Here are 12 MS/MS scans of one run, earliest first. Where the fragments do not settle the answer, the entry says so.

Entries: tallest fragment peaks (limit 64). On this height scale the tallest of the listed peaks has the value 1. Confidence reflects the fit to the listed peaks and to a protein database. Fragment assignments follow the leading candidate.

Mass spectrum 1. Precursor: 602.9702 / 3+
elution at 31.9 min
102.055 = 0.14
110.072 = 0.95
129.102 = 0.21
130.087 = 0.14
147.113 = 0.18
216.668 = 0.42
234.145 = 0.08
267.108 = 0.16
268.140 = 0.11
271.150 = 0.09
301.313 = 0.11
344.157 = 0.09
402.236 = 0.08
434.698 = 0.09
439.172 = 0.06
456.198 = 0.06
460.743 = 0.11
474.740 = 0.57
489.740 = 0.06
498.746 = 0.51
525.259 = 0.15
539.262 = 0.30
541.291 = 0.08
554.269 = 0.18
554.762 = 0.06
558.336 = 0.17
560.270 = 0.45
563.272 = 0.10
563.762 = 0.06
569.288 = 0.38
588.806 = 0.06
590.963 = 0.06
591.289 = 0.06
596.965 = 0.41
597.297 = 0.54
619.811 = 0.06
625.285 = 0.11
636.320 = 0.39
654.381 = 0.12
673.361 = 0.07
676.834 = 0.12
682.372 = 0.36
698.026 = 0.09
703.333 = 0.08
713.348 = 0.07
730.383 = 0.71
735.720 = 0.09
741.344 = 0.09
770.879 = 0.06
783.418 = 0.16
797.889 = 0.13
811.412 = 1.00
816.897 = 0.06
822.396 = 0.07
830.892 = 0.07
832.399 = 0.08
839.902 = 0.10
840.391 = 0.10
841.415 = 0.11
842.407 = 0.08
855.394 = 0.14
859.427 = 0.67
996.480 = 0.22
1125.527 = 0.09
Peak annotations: y(1) +K at 147.113, y(2) +S at 234.145, y(4) +PA at 402.236, y(5) +R at 558.336, y(6) +D at 673.361, y(7) +G at 730.383, y(8) +E at 859.427, y(9) +H at 996.480, y(9)^2+ at 498.746, y(10) +E at 1125.527, y(10)^2+ at 563.272, y(11)^2+ +I at 619.811, b(2) +[Gln->pyro-Glu]-QR at 268.140, b(4) +GM at 456.198, b(5) +I at 569.288, b(6) +I at 682.372, b(7) +E at 811.412, b(8)^2+ +H at 474.740, b(9)^2+ +E at 539.262, b(11)^2+ +GD at 625.285, b(12)^2+ +R at 703.333, b(15)^2+ +PAS at 830.892, y(1)-18 at 129.102, y(1)-17 at 130.087, y(7)-17 at 713.348, y(8)-18 at 841.415, y(8)-17 at 842.407, y(9)-18^2+ at 489.740, y(10)-18^2+ at 554.269, y(10)-17^2+ at 554.762, b(4)-17 at 439.172, a(5) at 541.291, a(7) at 783.418, p-18^3+ at 596.965, p-17^3+ at 597.297, internal EH at 267.108, Imm-E at 102.055, Imm-H at 110.072
Possible sequences:
  [Gln->pyro-Glu]-QRGMIIEHEGDRPASK	99%
Chemical formula: C75H123N25O25S
Order taken from the database: Q1-R2, G3-M4, P13-A14

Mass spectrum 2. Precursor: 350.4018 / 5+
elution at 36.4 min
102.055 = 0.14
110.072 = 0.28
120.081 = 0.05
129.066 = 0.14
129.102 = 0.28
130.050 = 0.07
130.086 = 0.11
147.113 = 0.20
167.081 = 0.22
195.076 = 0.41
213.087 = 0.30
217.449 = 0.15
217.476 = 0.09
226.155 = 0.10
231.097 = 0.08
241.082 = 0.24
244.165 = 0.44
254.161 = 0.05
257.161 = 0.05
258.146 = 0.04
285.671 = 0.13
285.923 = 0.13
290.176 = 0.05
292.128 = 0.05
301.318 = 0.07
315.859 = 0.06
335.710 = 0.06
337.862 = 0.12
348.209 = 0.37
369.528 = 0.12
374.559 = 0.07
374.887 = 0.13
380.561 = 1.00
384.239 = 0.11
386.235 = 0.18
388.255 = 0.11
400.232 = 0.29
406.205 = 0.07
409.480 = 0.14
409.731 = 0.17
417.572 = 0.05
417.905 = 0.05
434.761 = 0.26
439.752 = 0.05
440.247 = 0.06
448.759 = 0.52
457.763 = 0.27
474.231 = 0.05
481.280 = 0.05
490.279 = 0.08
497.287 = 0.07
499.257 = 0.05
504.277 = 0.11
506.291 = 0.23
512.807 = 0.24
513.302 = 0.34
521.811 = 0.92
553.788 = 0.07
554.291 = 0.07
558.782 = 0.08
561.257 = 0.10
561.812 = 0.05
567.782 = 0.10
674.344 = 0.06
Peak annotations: y(1) +K at 147.113, y(3) +LQ at 388.255, y(8)^2+ at 481.280, b(6) at 674.344, y(1)-18 at 129.102, y(1)-17 at 130.086, y(2)-18 at 257.161, y(2)-17 at 258.146, Imm-E at 102.055, Imm-H at 110.072
Possible sequences:
  ITRSESLHVSHILQK	90%
Chemical formula: C76H130N24O23
Species: Mus musculus
Order taken from the database: I1-S6, H8-I12, L13-Q14

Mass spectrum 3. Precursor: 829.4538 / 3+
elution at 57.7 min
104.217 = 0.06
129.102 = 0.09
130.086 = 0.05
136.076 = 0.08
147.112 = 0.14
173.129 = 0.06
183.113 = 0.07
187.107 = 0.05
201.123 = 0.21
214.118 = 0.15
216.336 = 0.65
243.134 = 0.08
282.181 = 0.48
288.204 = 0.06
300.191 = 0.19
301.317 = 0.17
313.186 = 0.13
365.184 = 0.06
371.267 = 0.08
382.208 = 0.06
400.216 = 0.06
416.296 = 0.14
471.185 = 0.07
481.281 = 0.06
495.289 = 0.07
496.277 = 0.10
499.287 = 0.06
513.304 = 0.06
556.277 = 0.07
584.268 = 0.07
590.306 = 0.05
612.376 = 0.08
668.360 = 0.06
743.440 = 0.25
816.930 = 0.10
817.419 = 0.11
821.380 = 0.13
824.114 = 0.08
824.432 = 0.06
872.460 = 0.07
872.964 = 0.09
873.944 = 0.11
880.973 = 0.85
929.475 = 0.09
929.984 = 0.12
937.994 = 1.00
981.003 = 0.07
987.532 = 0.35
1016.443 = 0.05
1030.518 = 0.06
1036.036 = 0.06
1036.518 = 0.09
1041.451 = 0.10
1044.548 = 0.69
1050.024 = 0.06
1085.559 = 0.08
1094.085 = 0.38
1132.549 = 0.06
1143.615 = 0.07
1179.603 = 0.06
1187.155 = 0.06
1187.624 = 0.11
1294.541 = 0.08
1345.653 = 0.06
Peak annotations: y(1) +K at 147.112, y(3) +IR at 416.296, y(6) +TPE at 743.440, y(10) at 1179.603, y(10)^2+ at 590.306, y(11)^2+ +R at 668.360, y(15)^2+ at 880.973, y(16)^2+ +N at 937.994, y(17)^2+ +V at 987.532, y(18)^2+ +N at 1044.548, y(19)^2+ +V at 1094.085, y(20)^2+ +V at 1143.615, b(2) +IS at 201.123, b(3) +V at 300.191, b(5) +VN at 513.304, b(6) +V at 612.376, b(16)^2+ at 872.460, b(19)^2+ +TPE at 1036.036, y(1)-18 at 129.102, y(1)-17 at 130.086, y(5)-17^2+ at 313.186, y(16)-17^2+ at 929.475, y(19)-17^2+ at 1085.559, b(2)-18 at 183.113, b(3)-18 at 282.181, b(5)-18 at 495.289, b(5)-17 at 496.277, a(2) at 173.129, internal SV at 187.107, internal VN at 214.118, internal EI at 243.134, internal SVVN at 400.216, b(16)^2+ 13C at 872.964, y(16)-17^2+ 13C at 929.984
Possible sequences:
  ISVVNVNPTNIRPHSDTPEIRK	99%
Chemical formula: C107H180N34O34
Species: Mus musculus
Order taken from the database: I1-S2, P8-I11, P13-D16, T17-E19, I20-R21

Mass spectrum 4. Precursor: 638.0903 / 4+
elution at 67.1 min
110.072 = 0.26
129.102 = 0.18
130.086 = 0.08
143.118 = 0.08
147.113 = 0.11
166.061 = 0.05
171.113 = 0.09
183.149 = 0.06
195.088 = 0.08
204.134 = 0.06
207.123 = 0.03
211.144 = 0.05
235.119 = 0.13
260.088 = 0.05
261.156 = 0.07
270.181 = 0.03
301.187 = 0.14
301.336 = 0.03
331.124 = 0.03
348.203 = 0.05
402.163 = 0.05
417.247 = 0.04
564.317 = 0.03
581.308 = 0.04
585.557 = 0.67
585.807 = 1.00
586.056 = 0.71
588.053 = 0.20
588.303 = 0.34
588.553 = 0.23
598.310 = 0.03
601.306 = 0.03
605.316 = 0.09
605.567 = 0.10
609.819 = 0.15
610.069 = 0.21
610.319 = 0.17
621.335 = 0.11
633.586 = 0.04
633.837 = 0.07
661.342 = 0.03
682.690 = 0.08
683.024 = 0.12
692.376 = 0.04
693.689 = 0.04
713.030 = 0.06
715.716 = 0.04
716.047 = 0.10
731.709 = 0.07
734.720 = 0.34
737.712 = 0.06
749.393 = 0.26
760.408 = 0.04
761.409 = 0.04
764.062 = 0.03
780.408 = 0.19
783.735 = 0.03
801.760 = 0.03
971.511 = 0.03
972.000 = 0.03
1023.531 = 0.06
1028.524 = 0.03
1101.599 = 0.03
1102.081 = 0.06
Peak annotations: y(1) +K at 147.113, y(2) +G at 204.134, y(3) +G at 261.156, y(19)^2+ at 1023.531, y(19)^3+ at 682.690, y(20)^3+ +V at 715.716, y(21)^3+ +G at 734.720, y(22)^3+ +H at 780.408, y(22)^4+ at 585.557, y(23)^4+ +P at 609.819, b(2) +IP at 211.144, b(3) +H at 348.203, y(1)-18 at 129.102, y(1)-17 at 130.086, a(2) at 183.149, p-18^4+ at 633.586, p-17^4+ at 633.837, Imm-H at 110.072, y(22)^4+ 13C at 585.807, y(22)^4+ 13C2 at 586.056, y(23)^4+ 13C at 610.069, y(23)^4+ 13C2 at 610.319, y(19)^3+ 13C at 683.024, y(20)^3+ 13C at 716.047
Possible sequences:
  IPHGVSGVQDRMSVVWERGVVGGK	90%
Chemical formula: C111H181N35O32S
Species: Mus musculus
Order taken from the database: S6-V21

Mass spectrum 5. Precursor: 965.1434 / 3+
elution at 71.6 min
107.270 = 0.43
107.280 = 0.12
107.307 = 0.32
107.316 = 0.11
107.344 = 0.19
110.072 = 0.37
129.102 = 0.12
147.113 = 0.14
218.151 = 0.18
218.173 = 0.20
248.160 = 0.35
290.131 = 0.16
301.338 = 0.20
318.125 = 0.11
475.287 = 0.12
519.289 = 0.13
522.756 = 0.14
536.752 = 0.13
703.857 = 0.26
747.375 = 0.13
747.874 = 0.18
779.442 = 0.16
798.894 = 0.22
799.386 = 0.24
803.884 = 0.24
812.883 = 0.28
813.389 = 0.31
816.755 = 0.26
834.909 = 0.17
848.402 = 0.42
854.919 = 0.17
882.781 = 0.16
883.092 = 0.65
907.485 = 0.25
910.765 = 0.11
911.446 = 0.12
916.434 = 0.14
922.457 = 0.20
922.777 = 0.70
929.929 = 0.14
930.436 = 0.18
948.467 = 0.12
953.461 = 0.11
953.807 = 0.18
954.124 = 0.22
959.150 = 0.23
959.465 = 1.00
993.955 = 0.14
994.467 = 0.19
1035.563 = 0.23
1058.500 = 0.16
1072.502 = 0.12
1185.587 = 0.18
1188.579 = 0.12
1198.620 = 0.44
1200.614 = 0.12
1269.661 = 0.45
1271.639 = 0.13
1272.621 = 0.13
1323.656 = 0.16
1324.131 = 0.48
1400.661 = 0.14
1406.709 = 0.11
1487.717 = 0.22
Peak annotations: y(1) +K at 147.113, y(2) +T at 248.160, y(4) +RD at 519.289, y(6) +FL at 779.442, y(7) +Q at 907.485, y(8) +Q at 1035.563, y(9) +Y at 1198.620, y(10) +A at 1269.661, y(11) +H at 1406.709, y(11)^2+ at 703.857, y(12)^2+ +S at 747.375, y(14)^2+ +SQ at 854.919, b(2) +MW at 318.125, b(8) at 1072.502, b(8)^2+ at 536.752, b(9) +L at 1185.587, b(10) +S at 1272.621, b(11) +Q at 1400.661, b(12) +S at 1487.717, b(13)^2+ +H at 812.883, b(14)^2+ +A at 848.402, b(15)^2+ +Y at 929.929, b(16)^2+ +Q at 993.955, b(21)^2+ at 1323.656, y(1)-18 at 129.102, b(13)-18^2+ at 803.884, a(2) at 290.131, p-18^3+ at 959.150, p-17^3+ at 959.465, Imm-H at 110.072, y(12)^2+ 13C at 747.874, b(13)^2+ 13C at 813.389, b(15)^2+ 13C at 930.436
Possible sequences:
  MWENRQNLLSQSHAYQQFLRDTK	99%
Chemical formula: C126H193N39O38S
Species: Mus musculus
Order taken from the database: M1-W2, E3-L8, F18-L19, R20-D21

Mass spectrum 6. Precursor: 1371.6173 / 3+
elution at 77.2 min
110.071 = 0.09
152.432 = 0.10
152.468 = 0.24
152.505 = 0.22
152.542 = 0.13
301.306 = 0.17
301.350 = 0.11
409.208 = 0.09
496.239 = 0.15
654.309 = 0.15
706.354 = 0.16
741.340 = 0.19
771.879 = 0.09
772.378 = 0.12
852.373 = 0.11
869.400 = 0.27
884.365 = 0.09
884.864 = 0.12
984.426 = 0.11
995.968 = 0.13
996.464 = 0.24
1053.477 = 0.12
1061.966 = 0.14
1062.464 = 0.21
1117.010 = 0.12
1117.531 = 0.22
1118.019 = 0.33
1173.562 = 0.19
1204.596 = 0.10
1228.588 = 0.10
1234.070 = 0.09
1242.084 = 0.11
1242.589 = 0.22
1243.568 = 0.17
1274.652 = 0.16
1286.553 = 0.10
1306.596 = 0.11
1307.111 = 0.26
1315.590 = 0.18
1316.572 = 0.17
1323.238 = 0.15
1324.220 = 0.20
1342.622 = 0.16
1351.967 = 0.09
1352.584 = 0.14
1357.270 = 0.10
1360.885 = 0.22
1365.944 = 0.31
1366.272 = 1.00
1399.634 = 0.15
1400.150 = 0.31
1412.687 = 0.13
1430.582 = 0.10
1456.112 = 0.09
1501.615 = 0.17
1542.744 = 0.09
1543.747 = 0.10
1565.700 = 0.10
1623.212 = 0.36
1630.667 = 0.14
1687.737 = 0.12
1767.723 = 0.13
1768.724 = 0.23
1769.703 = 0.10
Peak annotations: y(3) +FDK at 409.208, y(4) +S at 496.239, y(6) +GT at 654.309, y(7) +S at 741.340, y(8) +Q at 869.400, y(9) +D at 984.426, y(13) at 1430.582, y(14) +A at 1501.615, y(15) +E at 1630.667, y(16) +H at 1767.723, y(16)^2+ at 884.365, y(19)^2+ +NQI at 1061.966, b(12) at 1274.652, b(13)^2+ +H at 706.354, b(14) +M at 1542.744, b(14)^2+ at 771.879, b(17)^2+ +WFD at 995.968, b(19)^2+ +NQ at 1117.010, b(20)^2+ +I at 1173.562, b(21)^2+ +H at 1242.084, b(22)^2+ +E at 1306.596, b(24)^2+ +AD at 1399.634, y(8)-17 at 852.373, p-17^3+ at 1365.944, Imm-H at 110.071, b(14)^2+ 13C at 772.378, y(16)^2+ 13C at 884.864, b(17)^2+ 13C at 996.464, y(19)^2+ 13C at 1062.464, b(21)^2+ 13C at 1242.589, p-17^3+ 13C at 1366.272, b(14) 13C at 1543.747, y(16) 13C at 1768.724
Possible sequences:
  TGTLTQNRMTVAHMWFDNQIHEADTTEDQSGTSFDK	90%
Chemical formula: C173H262N50O63S2
Species: Mus musculus
Order taken from the database: T1-A12, W15-D17, N18-Q19, T25-E27, G31-T32, F34-K36

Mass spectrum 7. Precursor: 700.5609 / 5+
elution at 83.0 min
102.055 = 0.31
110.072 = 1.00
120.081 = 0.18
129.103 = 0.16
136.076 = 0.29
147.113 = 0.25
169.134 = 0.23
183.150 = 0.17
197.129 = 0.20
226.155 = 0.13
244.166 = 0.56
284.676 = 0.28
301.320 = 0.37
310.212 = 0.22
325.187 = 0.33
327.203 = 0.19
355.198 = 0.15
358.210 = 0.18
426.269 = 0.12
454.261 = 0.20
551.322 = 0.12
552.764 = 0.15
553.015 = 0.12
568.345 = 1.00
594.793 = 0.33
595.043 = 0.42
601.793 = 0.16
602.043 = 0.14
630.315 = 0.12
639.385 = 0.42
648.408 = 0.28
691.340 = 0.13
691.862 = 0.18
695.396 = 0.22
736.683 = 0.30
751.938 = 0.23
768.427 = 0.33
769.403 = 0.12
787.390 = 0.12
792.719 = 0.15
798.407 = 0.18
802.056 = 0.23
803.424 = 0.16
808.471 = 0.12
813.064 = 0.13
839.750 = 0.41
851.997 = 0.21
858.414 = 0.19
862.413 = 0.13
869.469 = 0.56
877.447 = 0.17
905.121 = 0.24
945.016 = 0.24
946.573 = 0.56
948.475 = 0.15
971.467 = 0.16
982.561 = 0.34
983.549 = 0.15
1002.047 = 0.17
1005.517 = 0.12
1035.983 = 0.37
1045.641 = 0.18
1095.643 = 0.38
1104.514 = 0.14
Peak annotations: y(1) +K at 147.113, y(2) +P at 244.166, y(3) +N at 358.210, y(5) +PL at 568.345, y(5)^2+ at 284.676, y(6) +A at 639.385, y(7) +E at 768.427, y(8) +T at 869.469, y(9) +L at 982.561, y(10) +L at 1095.643, y(14)^2+ at 803.424, b(19)^3+ at 802.056, b(20)^3+ +L at 839.750, b(21)^3+ +L at 877.447, y(1)-18 at 129.103, y(2)-18 at 226.155, y(4)-17 at 454.261, y(5)-17 at 551.322, internal PLN at 325.187, Imm-E at 102.055, Imm-H at 110.072, Imm-F at 120.081, Imm-Y at 136.076
Possible sequences:
  IWHHTFYNELRVAPEEHPM[Oxidation]LLTEAPLNPK	90%
Chemical formula: C161H240N42O44S
Species: Mus musculus
Order taken from the database: I1-E15, E16-M19, P25-L26
Another precursor seems to contribute: SGPIVGGALPPPPIK [z=2] - b(4) at 355.198, y(6) at 648.408, y(10) at 946.573, y(11) at 1045.641

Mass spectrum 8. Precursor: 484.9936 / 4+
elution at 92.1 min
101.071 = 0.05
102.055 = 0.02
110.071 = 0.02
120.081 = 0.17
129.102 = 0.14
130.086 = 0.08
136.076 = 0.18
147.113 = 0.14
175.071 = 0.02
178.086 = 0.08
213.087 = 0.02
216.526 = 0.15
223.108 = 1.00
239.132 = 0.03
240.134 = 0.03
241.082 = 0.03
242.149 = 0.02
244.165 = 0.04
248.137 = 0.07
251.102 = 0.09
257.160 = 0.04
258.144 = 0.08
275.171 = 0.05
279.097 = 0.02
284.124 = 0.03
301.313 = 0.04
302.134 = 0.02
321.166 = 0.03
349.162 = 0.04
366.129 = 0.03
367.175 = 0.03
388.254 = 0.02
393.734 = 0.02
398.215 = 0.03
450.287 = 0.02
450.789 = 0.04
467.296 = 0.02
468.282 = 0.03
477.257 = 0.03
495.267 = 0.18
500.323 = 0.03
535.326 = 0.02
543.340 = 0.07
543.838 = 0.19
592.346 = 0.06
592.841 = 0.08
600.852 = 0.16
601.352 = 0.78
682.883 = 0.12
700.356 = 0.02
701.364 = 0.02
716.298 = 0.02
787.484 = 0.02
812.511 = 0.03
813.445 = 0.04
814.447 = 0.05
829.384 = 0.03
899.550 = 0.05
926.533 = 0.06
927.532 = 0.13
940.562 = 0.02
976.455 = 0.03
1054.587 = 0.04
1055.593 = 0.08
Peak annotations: y(1) +K at 147.113, y(4) +GGH at 398.215, y(5) +P at 495.267, y(5)^2+ at 248.137, y(1)-18 at 129.102, y(1)-17 at 130.086, b(2)-18 at 241.082, b(6)-18 at 716.298, b(7)-18 at 829.384, b(8)-18 at 976.455, a(1) at 102.055, Imm-H at 110.071, Imm-F at 120.081
Possible sequences:
  EEDGFRLFFTSIPGGHK	60%

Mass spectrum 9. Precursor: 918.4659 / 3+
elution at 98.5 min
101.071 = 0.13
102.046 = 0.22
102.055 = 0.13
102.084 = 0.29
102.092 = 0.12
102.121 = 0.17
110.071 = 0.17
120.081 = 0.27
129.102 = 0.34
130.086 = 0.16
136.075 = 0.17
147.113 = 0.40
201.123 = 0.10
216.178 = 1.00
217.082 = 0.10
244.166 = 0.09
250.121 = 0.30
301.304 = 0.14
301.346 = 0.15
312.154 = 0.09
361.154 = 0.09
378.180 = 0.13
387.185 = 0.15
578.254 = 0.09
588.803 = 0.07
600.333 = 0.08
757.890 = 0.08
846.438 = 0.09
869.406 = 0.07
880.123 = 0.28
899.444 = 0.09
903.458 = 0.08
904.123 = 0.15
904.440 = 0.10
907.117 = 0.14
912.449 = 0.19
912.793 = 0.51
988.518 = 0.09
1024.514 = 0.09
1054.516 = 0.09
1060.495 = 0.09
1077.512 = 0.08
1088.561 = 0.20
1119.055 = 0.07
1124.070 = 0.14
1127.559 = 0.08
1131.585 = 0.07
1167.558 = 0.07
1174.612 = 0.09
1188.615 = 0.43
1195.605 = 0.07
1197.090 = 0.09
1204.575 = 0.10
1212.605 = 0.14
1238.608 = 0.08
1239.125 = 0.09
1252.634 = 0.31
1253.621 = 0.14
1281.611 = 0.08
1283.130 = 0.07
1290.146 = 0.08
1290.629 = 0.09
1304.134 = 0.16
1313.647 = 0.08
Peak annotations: y(1) +K at 147.113, y(2) +C at 250.121, y(3) +Q at 378.180, y(5) +AE at 578.254, y(10)^2+ at 588.803, y(20)^2+ at 1127.559, y(22)^2+ +GL at 1212.605, y(23)^3+ +L at 846.438, y(24)^3+ +T at 880.123, b(2) +DT at 217.082, b(4) +LG at 387.185, b(20)^2+ at 1088.561, b(21)^2+ +A at 1124.070, b(22)^2+ +E at 1188.615, b(23)^2+ +Q at 1252.634, b(24)^2+ +C at 1304.134, y(1)-18 at 129.102, y(1)-17 at 130.086, y(3)-17 at 361.154, y(9)-17 at 1060.495, y(20)-17^2+ at 1119.055, b(3)-18 at 312.154, p-18^3+ at 912.449, p-17^3+ at 912.793, Imm-Q at 101.071, Imm-E at 102.055, Imm-F at 120.081
Possible sequences:
  DTLGLFLREGSASTEVLRTEAEQCK	90%
Chemical formula: C116H193N33O42S
Species: Mus musculus
Order taken from the database: F6-E15, V16-E20

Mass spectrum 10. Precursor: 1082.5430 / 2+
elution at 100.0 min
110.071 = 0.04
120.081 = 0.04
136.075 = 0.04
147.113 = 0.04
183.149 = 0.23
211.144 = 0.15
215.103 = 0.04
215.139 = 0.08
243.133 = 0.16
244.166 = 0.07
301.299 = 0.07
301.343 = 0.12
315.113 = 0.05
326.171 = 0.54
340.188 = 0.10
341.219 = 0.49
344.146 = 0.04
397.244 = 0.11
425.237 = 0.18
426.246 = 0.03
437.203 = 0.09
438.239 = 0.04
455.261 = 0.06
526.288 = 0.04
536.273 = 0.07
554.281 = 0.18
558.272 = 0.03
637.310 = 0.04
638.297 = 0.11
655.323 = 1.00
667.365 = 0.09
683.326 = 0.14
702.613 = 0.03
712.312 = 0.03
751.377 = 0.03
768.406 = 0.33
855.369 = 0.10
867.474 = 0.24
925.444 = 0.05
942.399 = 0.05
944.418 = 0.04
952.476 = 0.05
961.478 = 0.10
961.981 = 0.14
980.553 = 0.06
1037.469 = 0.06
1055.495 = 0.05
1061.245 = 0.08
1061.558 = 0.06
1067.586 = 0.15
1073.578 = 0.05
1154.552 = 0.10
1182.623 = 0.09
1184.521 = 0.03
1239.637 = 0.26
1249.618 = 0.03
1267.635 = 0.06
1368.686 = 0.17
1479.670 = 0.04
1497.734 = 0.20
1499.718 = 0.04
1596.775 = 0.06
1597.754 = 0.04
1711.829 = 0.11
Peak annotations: y(1) +K at 147.113, y(2) +P at 244.166, y(3) +P at 341.219, y(4) +N at 455.261, y(5) +C at 558.272, y(6) +P at 655.323, y(7) +L at 768.406, y(8) +V at 867.474, y(9) +I at 980.553, y(10) +S at 1067.586, y(11) +D at 1182.623, y(12) +G at 1239.637, y(13) +E at 1368.686, y(14) +E at 1497.734, y(15) +V at 1596.775, y(16) +D at 1711.829, y(18)^2+ +PI at 961.478, b(2) +IE at 243.133, b(3) +P at 340.188, b(6) +IDV at 667.365, b(8) +EE at 925.444, b(11) +GDS at 1184.521, y(4)-17 at 438.239, y(6)-17 at 638.297, y(7)-17 at 751.377, y(18)-18^2+ at 952.476, a(2) at 215.139, internal PI-28 at 183.149, internal PI at 211.144, internal DV at 215.103, internal PCN at 315.113, internal PID at 326.171, internal DVE at 344.146, internal PIDV at 425.237, internal PIDVE at 554.281, internal PIDVEE at 683.326, y(18)^2+ 13C at 961.981
Possible sequences:
  IEPIDVEEGDSIVLPCNPPK	99%
Chemical formula: C95H154N22O33S
Species: Mus musculus
Order taken from the database: I1-E2

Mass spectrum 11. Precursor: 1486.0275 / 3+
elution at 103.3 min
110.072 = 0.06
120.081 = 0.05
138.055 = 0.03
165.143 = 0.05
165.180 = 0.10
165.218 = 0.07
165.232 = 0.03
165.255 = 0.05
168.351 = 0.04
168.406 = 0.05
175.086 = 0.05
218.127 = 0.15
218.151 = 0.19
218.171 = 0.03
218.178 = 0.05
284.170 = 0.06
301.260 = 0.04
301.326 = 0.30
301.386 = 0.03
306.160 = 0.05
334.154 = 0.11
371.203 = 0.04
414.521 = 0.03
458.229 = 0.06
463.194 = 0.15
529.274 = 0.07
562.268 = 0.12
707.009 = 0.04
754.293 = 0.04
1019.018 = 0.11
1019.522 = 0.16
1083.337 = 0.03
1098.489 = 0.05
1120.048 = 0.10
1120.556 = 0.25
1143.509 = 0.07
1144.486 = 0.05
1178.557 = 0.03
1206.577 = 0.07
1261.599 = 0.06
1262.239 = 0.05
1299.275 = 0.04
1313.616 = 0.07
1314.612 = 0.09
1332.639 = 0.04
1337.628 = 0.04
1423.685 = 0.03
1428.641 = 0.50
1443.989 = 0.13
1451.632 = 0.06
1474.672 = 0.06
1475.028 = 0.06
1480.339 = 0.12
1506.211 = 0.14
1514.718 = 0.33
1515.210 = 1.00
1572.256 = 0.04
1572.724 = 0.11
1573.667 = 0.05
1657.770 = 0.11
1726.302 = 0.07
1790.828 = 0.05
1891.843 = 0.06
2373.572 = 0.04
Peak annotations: y(2) +HK at 284.170, y(3) +S at 371.203, y(4) +S at 458.229, y(5) +A at 529.274, y(9) at 1098.489, y(17)^2+ at 1019.018, y(19)^2+ +SD at 1120.048, y(27)^2+ at 1514.718, y(28)^2+ +D at 1572.256, b(2) +FW at 334.154, b(3) +E at 463.194, b(4) +V at 562.268, b(9) at 1143.509, b(11) +GI at 1313.616, b(12) +D at 1428.641, y(27)-17^2+ at 1506.211, b(21)-17^2+ at 1144.486, a(2) at 306.160, p-17^3+ at 1480.339, Imm-H at 110.072, Imm-F at 120.081, y(17)^2+ 13C at 1019.522, y(19)^2+ 13C at 1120.556, b(11) 13C at 1314.612, y(27)^2+ 13C at 1515.210
Possible sequences:
  FWEVISDEHGIDPSGNYVGDSDLQLERISVYYNEASSHK	90%
Chemical formula: C197H287N51O68
Species: Mus musculus
Order taken from the database: F1-W2, I5-H9, G10-I11, P13-D20, S21-D22, L23-V30, Y31-E34, H38-K39

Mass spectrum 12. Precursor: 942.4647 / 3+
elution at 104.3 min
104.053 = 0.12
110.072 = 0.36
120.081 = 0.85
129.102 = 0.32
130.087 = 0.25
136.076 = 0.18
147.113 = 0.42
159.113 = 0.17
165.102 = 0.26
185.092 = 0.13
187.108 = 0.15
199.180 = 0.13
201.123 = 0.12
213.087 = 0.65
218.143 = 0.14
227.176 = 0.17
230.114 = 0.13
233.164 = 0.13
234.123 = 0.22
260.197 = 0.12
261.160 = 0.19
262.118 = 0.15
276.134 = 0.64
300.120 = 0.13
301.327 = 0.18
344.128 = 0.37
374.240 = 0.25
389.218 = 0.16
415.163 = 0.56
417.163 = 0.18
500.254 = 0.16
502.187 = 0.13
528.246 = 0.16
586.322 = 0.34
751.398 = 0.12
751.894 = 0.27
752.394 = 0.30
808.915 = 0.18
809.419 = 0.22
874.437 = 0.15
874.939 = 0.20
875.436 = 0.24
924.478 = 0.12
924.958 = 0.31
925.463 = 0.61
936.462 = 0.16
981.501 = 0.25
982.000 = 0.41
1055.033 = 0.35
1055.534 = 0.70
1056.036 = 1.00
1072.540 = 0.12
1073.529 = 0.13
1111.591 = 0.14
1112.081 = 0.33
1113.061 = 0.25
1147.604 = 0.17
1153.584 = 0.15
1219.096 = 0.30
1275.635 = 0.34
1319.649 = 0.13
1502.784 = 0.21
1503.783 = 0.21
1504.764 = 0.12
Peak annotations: y(1) +K at 147.113, y(15)^2+ at 875.436, y(20)^2+ at 1153.584, b(2) +FQ at 276.134, b(3) +I at 389.218, b(21)^2+ at 1219.096, b(22)^2+ +L at 1275.635, y(1)-18 at 129.102, y(1)-17 at 130.087, p-18^3+ at 936.462, internal RIDD at 500.254, Imm-M at 104.053, Imm-F at 120.081
Possible sequences:
  FQIMSDQIIGRIDDMSSRIDDLEK	90%
Chemical formula: C119H197N33O42S2
Species: Mus musculus
Order taken from the database: F1-Q2, S5-I9, G10-D21

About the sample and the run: Material from Mus musculus was analysed. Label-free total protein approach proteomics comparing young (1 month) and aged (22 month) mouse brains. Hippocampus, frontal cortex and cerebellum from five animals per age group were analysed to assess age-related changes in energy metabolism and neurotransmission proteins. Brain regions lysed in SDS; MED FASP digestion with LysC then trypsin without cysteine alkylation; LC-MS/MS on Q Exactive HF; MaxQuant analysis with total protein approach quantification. Conditions of this sample: strain: C57BL/10J; extract: SDS lysate, MED FASP LysC and trypsin digest. Proteins were cut into peptides with trypsin. Spectra were recorded on Q Exactive HF using HCD fragmentation.